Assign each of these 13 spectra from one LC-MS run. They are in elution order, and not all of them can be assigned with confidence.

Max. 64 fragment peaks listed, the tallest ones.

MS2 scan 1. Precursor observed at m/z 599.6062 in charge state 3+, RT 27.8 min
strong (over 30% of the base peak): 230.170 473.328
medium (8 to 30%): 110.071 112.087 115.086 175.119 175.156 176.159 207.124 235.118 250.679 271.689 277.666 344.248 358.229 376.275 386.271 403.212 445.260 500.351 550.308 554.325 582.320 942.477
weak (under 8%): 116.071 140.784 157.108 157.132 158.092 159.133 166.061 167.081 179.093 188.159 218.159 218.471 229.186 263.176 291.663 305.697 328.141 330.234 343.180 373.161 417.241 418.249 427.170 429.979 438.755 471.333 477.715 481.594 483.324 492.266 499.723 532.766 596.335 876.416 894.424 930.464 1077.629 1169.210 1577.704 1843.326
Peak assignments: y1 = 376.275 | y2 = 473.328 | y3(2+) = 305.697 | b1 = 358.229 | b2 = 445.260 | b3 = 582.320 | b3(2+) = 291.663 | a1 = 330.234 | a3 = 554.325 | imm H = 110.071 | whole tag = 230.170
Candidate peptides:
- (+229.16)-QSHSSS(+79.97)S(+79.97)PHPK(+229.16) (25%)
- (+229.16)-QSHS(+79.97)SSS(+79.97)PHPK(+229.16) (20%)
- (+229.16)-QSHSS(+79.97)SS(+79.97)PHPK(+229.16) (20%)
- (+229.16)-QSHSS(+79.97)S(+79.97)SPHPK(+229.16) (5%)
Positional isomers that this scan does not fully resolve.
Measured neutral mass: 1795.797 Da

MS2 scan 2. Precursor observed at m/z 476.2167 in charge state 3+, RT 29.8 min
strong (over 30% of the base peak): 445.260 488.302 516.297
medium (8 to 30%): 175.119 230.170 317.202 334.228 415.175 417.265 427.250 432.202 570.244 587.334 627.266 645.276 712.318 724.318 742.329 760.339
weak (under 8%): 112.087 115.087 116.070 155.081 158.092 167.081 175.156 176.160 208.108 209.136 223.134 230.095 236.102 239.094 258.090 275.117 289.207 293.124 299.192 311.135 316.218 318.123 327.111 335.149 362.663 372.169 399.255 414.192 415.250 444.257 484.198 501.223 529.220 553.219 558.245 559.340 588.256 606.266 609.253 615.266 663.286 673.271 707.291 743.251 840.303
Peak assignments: y1 = 175.119 | y2 = 335.149 | y3 = 432.202 | y6 = 743.251 | y7 = 840.303 | b1 = 317.202 | b2 = 445.260 | b3 = 516.297 | b4 = 587.334 | y1-NH3 = 158.092 | y2-NH3 = 318.123 | y3-H2O = 414.192 | y3-NH3 = 415.175 | y4-H3PO4 = 501.223 | y5-H3PO4 = 588.256 | y6-H3PO4 = 645.276 | y7-H3PO4 = 742.329 | b2-H2O = 427.250 | a1 = 289.207 | a2 = 417.265 | a3 = 488.302 | a4 = 559.340 | internal-PG = 155.081 | internal-PC(+57.02)-CO = 230.095 | internal-PC(+57.02) = 258.090 | imm R-NH3 = 112.087 | whole tag = 230.170
Candidate peptides:
- (+229.16)-SQAAPGSS(+79.97)PC(+57.02)R (90%)
- (+229.16)-SQAAPGS(+79.97)SPC(+57.02)R (5%)
Positional isomers that this scan does not fully resolve.
Modified residues: a TMT 6/10/11-plex tag on the N-terminus, phosphorylation on S8 and carbamidomethylation on C10
Chemical formula: C51[13C]4H93N17[15N]O22PS
Theoretical neutral mass: 1425.6275 Da
Measured neutral mass: 1425.628 Da
Residues whose order the peaks leave open: G6-S8

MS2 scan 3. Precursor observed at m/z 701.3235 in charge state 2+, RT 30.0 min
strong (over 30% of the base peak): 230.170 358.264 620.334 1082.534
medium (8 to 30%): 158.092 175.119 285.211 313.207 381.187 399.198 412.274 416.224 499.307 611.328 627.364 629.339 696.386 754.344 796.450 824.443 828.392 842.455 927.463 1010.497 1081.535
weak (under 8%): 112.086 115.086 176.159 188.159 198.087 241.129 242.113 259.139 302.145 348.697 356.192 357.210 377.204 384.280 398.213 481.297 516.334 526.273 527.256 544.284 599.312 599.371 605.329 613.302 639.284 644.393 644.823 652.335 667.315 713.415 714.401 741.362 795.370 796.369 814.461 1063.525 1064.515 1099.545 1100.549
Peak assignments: y1 = 175.119 | y4 = 416.224 | y5 = 544.284 | b1 = 377.204 | y1-NH3 = 158.092 | y3-NH3 = 302.145 | y4-H2O = 398.213 | y4-NH3 = 399.198 | y5-H2O = 526.273 | y5-NH3 = 527.256 | y6-H3PO4 = 613.302 | y7-H3PO4 = 741.362 | y8-H3PO4 = 828.392 | y9-H3PO4 = 927.463 | b2-CH4SO = 412.274 | b3-CH4SO = 499.307 | b4-CH4SO = 627.364 | p-H3PO4(2+) = 652.335 | internal-PGS = 242.113 | imm R-NH3 = 112.086 | whole tag = 230.170
Candidate peptides:
- (+229.16)-M(+15.99)VSQS(+79.97)QPGSR (95%)
Modified residues: a TMT 6/10/11-plex tag on the N-terminus, oxidation on M1 and phosphorylation on S5
Chemical formula: C50[13C]4H94N16[15N]O22PS
Theoretical neutral mass: 1400.6322 Da
Measured neutral mass: 1400.632 Da
Residues whose order the peaks leave open: V2-S5, P7-S9

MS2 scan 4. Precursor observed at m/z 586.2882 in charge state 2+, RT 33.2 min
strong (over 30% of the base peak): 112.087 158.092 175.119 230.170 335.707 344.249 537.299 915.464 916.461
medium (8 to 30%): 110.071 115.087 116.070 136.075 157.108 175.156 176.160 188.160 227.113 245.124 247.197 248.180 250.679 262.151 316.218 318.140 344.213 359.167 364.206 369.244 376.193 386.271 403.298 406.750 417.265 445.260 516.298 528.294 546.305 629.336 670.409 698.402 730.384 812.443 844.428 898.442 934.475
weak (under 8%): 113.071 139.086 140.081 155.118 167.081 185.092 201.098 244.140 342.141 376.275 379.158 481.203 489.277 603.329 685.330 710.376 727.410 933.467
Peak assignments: y1 = 175.119 | y2 = 262.151 | y3 = 376.193 | y4 = 489.277 | b1 = 344.213 | b2 = 445.260 | b3 = 516.298 | y1-H2O = 157.108 | y1-NH3 = 158.092 | y2-H2O = 244.140 | y2-NH3 = 245.124 | y3-NH3 = 359.167 | y6-H3PO4 = 629.336 | y7-H3PO4 = 730.384 | b5-H3PO4 = 698.402 | b6-H3PO4 = 812.443 | a1 = 316.218 | a2 = 417.265 | p-H3PO4(2+) = 537.299 | imm R-NH3 = 112.087 | whole tag = 230.170
Candidate peptides:
- (+229.16)-NTAS(+79.97)LNSR (99%)
Modified residues: a TMT 6/10/11-plex tag on the N-terminus and phosphorylation on S4
Chemical formula: C41[13C]4H80N14[15N]O19P
Theoretical neutral mass: 1170.5597 Da
Measured neutral mass: 1170.562 Da
Residues whose order the peaks leave open: none

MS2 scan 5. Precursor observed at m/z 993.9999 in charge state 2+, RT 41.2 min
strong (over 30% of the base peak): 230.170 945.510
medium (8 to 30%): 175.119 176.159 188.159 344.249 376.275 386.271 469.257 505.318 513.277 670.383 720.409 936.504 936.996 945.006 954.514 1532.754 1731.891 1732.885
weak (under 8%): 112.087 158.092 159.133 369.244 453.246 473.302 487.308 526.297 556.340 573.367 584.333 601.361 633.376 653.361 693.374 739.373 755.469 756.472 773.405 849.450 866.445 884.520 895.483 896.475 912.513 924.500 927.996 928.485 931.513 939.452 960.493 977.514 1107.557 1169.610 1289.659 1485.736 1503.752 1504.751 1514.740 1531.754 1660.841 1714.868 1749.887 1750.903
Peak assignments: y1 = 376.275 | y2 = 505.318 | y3 = 633.376 | y4 = 720.409 | y5 = 849.450 | y6 = 977.514 | b1 = 386.271 | b2 = 473.302 | b3 = 601.361 | y2-H2O = 487.308 | y11-H3PO4 = 1503.752 | b3-NH3 = 584.333 | b4-H3PO4 = 670.383 | b6-H3PO4 = 912.513 | b8-H3PO4 = 1169.610 | a3 = 573.367 | p-H3PO4(2+) = 945.006 | imm R-NH3 = 112.087 | whole tag = 230.170
Candidate peptides:
- (+229.16)-RSQS(+79.97)IEQESQEK(+229.16) (99%)
Modified residues: a TMT 6/10/11-plex tag on the N-terminus, phosphorylation on S4 and a TMT 6/10/11-plex tag on K12
Chemical formula: C73[13C]8H138N21[15N]2O32P
Theoretical neutral mass: 1985.9825 Da
Measured neutral mass: 1985.985 Da
Residues whose order the peaks leave open: S4-E6

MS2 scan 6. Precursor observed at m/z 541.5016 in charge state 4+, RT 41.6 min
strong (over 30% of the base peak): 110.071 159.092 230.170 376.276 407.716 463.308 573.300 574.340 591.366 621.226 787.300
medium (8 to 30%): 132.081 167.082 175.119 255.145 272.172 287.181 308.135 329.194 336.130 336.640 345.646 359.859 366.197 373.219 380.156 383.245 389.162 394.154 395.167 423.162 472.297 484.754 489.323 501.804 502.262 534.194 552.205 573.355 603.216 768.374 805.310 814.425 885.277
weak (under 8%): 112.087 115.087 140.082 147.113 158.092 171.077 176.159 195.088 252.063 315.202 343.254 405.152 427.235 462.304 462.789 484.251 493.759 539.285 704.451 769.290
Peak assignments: y1 = 175.119 | y2 = 272.172 | y3 = 373.219 | y4 = 502.262 | y5 = 573.300 | b4(2+) = 366.197 | y1-NH3 = 158.092 | y2-NH3 = 255.145 | y4-H2O = 484.251 | b5-H3PO4 = 814.425 | b5-H3PO4(2+) = 407.716 | b7-H3PO4(2+) = 484.754 | imm H = 110.071 | imm R-NH3 = 112.087 | imm W = 159.092 | whole tag = 230.170
Candidate peptides:
- (+229.16)-TERDT(+79.97)PGHGSGWAETPR (95%)
Modified residues: a TMT 6/10/11-plex tag on the N-terminus and phosphorylation on T5
Chemical formula: C85[13C]4H137N27[15N]O33P
Theoretical neutral mass: 2161.9745 Da
Measured neutral mass: 2161.977 Da
Residues whose order the peaks leave open: T1-D4, T5-W12

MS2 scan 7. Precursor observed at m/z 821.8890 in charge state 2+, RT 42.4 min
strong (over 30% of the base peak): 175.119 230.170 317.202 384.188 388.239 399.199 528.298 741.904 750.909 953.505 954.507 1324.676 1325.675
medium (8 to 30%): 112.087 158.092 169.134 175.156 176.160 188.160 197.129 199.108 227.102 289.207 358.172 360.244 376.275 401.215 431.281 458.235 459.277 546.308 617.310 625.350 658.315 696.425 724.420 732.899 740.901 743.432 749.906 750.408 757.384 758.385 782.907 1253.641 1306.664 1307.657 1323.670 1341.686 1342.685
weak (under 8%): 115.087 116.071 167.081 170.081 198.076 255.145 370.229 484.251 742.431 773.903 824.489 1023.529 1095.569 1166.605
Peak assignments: y1 = 175.119 | y3 = 401.215 | b1 = 317.202 | b2 = 388.239 | b3 = 459.277 | b4 = 546.308 | b6 = 742.431 | y1-NH3 = 158.092 | y3-NH3 = 384.188 | y4-CH4SO = 484.251 | b2-H2O = 370.229 | b4-H2O = 528.298 | b5-H2O = 625.350 | b6-H2O = 724.420 | a1 = 289.207 | a2 = 360.244 | a3 = 431.281 | imm R-NH3 = 112.087 | whole tag = 230.170
Candidate peptides:
- (+229.16)-SAASPVVS(+79.97)SM(+15.99)PER (70%)
- (+229.16)-SAASPVVSS(+79.97)M(+15.99)PER (20%)
- (+229.16)-SAAS(+79.97)PVVSSM(+15.99)PER (10%)
Positional isomers that this scan does not fully resolve.
Measured neutral mass: 1641.763 Da

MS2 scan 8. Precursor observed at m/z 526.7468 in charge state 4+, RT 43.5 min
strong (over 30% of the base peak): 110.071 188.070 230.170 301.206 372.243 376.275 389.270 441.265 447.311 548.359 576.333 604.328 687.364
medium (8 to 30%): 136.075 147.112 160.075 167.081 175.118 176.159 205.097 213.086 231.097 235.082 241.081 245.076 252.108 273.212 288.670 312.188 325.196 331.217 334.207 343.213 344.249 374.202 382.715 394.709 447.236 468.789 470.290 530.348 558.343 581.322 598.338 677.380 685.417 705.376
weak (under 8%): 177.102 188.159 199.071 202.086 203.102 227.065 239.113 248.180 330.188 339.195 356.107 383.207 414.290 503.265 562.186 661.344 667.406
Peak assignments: y1 = 376.275 | y2 = 447.311 | y3 = 548.359 | y4 = 685.417 | y4(2+) = 343.213 | b1 = 301.206 | b2 = 372.243 | y3-H2O = 530.348 | y4-H2O = 667.406 | y4-H2O(2+) = 334.207 | b3-H3PO4 = 441.265 | b4-H3PO4 = 604.328 | b5-H3PO4 = 705.376 | a1 = 273.212 | a2 = 344.249 | internal-TE-CO = 203.102 | internal-TE-H2O = 213.086 | internal-ED-H2O = 227.065 | internal-TE = 231.097 | internal-HT = 239.113 | internal-ED = 245.076 | internal-NH = 252.108 | imm H = 110.071 | imm Y = 136.075 | whole tag = 230.170
Candidate peptides:
- (+229.16)-AAS(+79.97)YTEEDENHTAK(+229.16) (95%)
Modified residues: a TMT 6/10/11-plex tag on the N-terminus, phosphorylation on S3 and a TMT 6/10/11-plex tag on K14
Chemical formula: C80[13C]8H137N20[15N]2O35P
Theoretical neutral mass: 2102.9563 Da
Measured neutral mass: 2102.958 Da
Residues whose order the peaks leave open: S3-N10

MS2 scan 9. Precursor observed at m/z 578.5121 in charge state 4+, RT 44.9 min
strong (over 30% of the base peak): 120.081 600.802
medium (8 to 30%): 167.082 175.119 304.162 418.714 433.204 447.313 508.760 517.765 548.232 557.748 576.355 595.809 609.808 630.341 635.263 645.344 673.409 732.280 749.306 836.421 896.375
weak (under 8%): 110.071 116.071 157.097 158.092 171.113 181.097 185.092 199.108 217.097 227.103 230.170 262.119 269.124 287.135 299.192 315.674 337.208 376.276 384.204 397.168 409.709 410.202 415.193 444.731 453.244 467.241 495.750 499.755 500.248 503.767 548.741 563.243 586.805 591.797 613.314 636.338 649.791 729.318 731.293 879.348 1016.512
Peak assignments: y1 = 175.119 | y2 = 304.162 | y3 = 433.204 | y4 = 548.232 | y5 = 635.263 | y6 = 749.306 | y7 = 896.375 | b3 = 630.341 | b3(2+) = 315.674 | b4(2+) = 384.204 | y1-NH3 = 158.092 | y2-NH3 = 287.135 | y3-H2O = 415.193 | y6-H2O = 731.293 | y6-NH3 = 732.280 | y7-NH3 = 879.348 | b3-NH3 = 613.314 | b5-H3PO4 = 836.421 | b5-H3PO4(2+) = 418.714 | b6-H3PO4(2+) = 467.241 | b7-H3PO4(2+) = 517.765 | b7-H2O(2+) = 557.748 | b9-H3PO4(2+) = 609.808 | b9-H2O(2+) = 649.791 | internal-PS-CO = 157.097 | internal-PS-H2O = 167.082 | internal-PT-CO = 171.113 | internal-PT-H2O = 181.097 | internal-PS = 185.092 | internal-PT = 199.108 | internal-FN = 262.119 | imm H = 110.071 | imm F = 120.081 | whole tag = 230.170
Candidate peptides:
- (+229.16)-ERDHS(+79.97)PTPSVFNSDEER (98%)
Modified residues: a TMT 6/10/11-plex tag on the N-terminus and phosphorylation on S5
Chemical formula: C90[13C]4H145N27[15N]O38P
Theoretical neutral mass: 2310.0117 Da
Measured neutral mass: 2310.019 Da
Residues whose order the peaks leave open: E1-D3, S5-V10

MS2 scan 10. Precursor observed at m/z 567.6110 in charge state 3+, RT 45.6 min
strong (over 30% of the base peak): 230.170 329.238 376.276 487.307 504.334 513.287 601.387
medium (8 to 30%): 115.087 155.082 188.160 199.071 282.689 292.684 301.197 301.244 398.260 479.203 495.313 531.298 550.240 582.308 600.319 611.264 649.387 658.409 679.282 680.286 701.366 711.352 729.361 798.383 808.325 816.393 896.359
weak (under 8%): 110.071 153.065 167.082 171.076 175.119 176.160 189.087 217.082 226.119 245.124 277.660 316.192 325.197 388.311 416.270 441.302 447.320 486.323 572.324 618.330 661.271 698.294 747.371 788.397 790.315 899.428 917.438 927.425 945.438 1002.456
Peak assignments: y1 = 376.276 | y2 = 504.334 | y3 = 601.387 | y3(2+) = 301.197 | y4 = 658.409 | b1 = 329.238 | b2 = 416.270 | b3 = 531.298 | b4 = 618.330 | b5 = 747.371 | y2-H2O = 486.323 | y2-NH3 = 487.307 | y3-NH3(2+) = 292.684 | b2-H2O = 398.260 | b3-H2O = 513.287 | b4-H2O = 600.319 | b5-H2O = 729.361 | b6-H3PO4 = 816.393 | b6-H2O = 896.359 | b7-H3PO4 = 945.438 | b8-H3PO4 = 1002.456 | a1 = 301.244 | internal-GP = 155.082 | internal-SE-CO = 189.087 | internal-SE-H2O = 199.071 | internal-SE = 217.082 | internal-PQ = 226.119 | whole tag = 230.170
Candidate peptides:
- (+229.16)-VSDSES(+79.97)EGPQK(+229.16) (45%)
- (+229.16)-VS(+79.97)DSESEGPQK(+229.16) (40%)
- (+229.16)-VSDS(+79.97)ESEGPQK(+229.16) (15%)
Positional isomers that this scan does not fully resolve.
Measured neutral mass: 1699.811 Da

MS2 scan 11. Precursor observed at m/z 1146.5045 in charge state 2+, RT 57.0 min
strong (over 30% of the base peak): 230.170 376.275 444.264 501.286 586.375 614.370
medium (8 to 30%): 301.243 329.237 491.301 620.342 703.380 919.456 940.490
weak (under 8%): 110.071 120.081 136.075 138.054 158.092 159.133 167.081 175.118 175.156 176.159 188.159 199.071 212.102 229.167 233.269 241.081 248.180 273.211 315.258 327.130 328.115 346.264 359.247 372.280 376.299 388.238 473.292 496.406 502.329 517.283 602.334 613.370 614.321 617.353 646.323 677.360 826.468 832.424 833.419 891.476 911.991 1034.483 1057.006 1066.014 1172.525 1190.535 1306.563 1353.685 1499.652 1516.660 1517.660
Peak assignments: y1 = 376.275 | y2 = 491.301 | y3 = 620.342 | b1 = 329.237 | b2 = 444.264 | b3 = 501.286 | b4 = 614.370 | b7 = 940.490 | y1-NH3 = 359.247 | y3-H2O = 602.334 | y4-CH4SO = 703.380 | y5-CH4SO = 832.424 | y6-CH4SO = 919.456 | y7-CH4SO = 1034.483 | a1 = 301.243 | a3 = 473.292 | a4 = 586.375 | internal-PN = 212.102 | internal-PND = 327.130 | whole tag = 230.170
Candidate peptides:
- (+229.16)-VDGIPNDS(+79.97)SDSEM(+15.99)EDK(+229.16) (45%)
- (+229.16)-VDGIPNDSSDS(+79.97)EM(+15.99)EDK(+229.16) (30%)
- (+229.16)-VDGIPNDSS(+79.97)DSEM(+15.99)EDK(+229.16) (25%)
Positional isomers that this scan does not fully resolve.
Measured neutral mass: 2290.994 Da

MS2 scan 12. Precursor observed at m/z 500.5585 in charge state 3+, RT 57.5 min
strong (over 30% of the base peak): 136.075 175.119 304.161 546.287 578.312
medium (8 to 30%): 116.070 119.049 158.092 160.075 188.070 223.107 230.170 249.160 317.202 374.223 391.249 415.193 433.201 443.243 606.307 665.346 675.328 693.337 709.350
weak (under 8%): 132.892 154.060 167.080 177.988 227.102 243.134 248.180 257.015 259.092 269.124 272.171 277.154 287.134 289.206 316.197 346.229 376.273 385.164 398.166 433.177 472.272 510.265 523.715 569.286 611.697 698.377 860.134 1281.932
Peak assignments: y1 = 175.119 | y2 = 304.161 | y3 = 433.201 | y4 = 546.287 | y5 = 709.350 | b1 = 317.202 | b2 = 374.223 | y1-NH3 = 158.092 | y2-NH3 = 287.134 | y3-H2O = 415.193 | b3-H3PO4 = 443.243 | b4-H3PO4 = 606.307 | b5-H3PO4 = 693.337 | a1 = 289.206 | a2 = 346.229 | internal-LE = 243.134 | internal-YL-CO = 249.160 | internal-EE = 259.092 | internal-YL = 277.154 | imm Y = 136.075 | whole tag = 230.170
Candidate peptides:
- (+229.16)-SGS(+79.97)YSYLEER (85%)
- (+229.16)-SGSYS(+79.97)YLEER (15%)
Positional isomers that this scan does not fully resolve.
Modified residues: a TMT 6/10/11-plex tag on the N-terminus and phosphorylation on S3
Chemical formula: C59[13C]4H96N14[15N]O25P
Theoretical neutral mass: 1498.6544 Da
Measured neutral mass: 1498.654 Da
Residues whose order the peaks leave open: S3-S5

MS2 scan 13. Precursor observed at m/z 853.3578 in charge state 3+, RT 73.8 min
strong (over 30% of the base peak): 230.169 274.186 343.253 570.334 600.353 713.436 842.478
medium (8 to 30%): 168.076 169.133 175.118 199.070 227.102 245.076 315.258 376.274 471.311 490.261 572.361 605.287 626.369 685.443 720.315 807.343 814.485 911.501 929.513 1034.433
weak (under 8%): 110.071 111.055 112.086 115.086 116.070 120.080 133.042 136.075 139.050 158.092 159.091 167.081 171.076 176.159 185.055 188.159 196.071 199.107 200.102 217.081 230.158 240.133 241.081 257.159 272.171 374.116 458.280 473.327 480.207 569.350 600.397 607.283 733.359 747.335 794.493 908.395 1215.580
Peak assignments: y1 = 175.118 | y2 = 274.186 | y4 = 490.261 | y5 = 605.287 | y6 = 720.315 | y7 = 807.343 | y8 = 908.395 | b1 = 343.253 | b2 = 471.311 | b3 = 600.353 | b4 = 713.436 | b5 = 842.478 | b6 = 929.513 | y1-NH3 = 158.092 | y2-NH3 = 257.159 | y10-H3PO4 = 1034.433 | b6-H2O = 911.501 | b9-H3PO4 = 1215.580 | a1 = 315.258 | a3 = 572.361 | a4 = 685.443 | a5 = 814.485 | internal-ES-H2O = 199.070 | internal-ES = 217.081 | imm R-NH3 = 112.086 | imm C(cam) = 133.042 | whole tag = 230.169
Candidate peptides:
- (+229.16)-LQELESC(+57.02)S(+79.97)GLGS(+79.97)TSDDTDVR (95%)
Modified residues: a TMT 6/10/11-plex tag on the N-terminus, carbamidomethylation on C7, phosphorylation on S8 and phosphorylation on S12
Chemical formula: C93[13C]4H163N26[15N]O47P2S
Theoretical neutral mass: 2557.0495 Da
Measured neutral mass: 2557.052 Da
Residues whose order the peaks leave open: C7-S12, T17-D18

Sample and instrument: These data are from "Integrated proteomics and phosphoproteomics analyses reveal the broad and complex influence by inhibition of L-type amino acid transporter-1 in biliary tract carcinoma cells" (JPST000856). The sample originates from Homo sapiens. Conditions of this sample: strain: KKU-100; material: biliary tract cancer cells; extract: IMAC phosphopeptide enrichment. Cleaved with trypsin. MS used: Q Exactive.